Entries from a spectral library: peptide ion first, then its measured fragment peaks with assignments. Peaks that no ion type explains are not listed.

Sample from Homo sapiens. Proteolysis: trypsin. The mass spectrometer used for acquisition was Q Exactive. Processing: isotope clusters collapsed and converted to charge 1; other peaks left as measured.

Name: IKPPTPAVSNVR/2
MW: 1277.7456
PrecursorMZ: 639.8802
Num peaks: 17
158.093 2 y(1)-17
169.098 2 int. PA
171.113 3 int. AV
175.120 9 y(1)
195.113 2 int. PP
199.108 7 int. PT
226.155 2 int. KP
258.144 2 int. AVS
296.160 5 int. PPT
475.265 2 y(4)
645.368 2 y(6)
742.422 31 y(7)
825.461 3 y(8)-18
843.468 6 y(8)
940.522 13 y(9)
1019.565 2 y(10)-18
1037.576 100 y(10)
Assignment confidence: almost certain